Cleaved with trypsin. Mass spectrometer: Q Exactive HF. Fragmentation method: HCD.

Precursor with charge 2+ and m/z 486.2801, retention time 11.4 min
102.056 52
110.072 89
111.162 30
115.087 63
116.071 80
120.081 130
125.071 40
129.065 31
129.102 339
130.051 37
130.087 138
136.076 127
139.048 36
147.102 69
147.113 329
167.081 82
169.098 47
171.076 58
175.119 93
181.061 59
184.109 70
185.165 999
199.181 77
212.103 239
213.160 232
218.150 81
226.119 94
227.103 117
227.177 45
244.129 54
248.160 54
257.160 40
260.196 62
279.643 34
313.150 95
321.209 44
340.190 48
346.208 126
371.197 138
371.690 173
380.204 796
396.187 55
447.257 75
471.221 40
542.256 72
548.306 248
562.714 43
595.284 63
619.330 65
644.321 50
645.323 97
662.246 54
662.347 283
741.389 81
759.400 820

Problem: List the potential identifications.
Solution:
#1 IVPNTTGAAK (very strong)

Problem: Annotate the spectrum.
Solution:
y1+	147.113
y2+	218.150
y4+	346.208
y5+	447.257
y6+	548.306
y7+	662.347
y8+	759.400
y8++	380.204
b2+	213.160
y1-H2O+	129.102
y1-NH3+	130.087
y7-NH3+	645.323
y8-H2O+	741.389
y8-H2O++	371.197
y8-NH3++	371.690
a2+	185.165
GA internal	129.065
PN-CO internal	184.109
PN internal	212.103
PNT internal	313.150
PNTTG internal	471.221
PNTTGA internal	542.256

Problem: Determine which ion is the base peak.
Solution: The signal at m/z 185.165 corresponds to a2+, namely the first 2 residues (IV), charge 1+, minus CO.

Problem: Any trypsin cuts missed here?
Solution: None.

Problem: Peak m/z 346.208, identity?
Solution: The signal at m/z 346.208 is annotated y4+: the last 4 residues (GAAK), charge 1+.

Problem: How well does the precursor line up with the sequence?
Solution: The calculated m/z comes out at 486.2796, for an error of +0.9 ppm.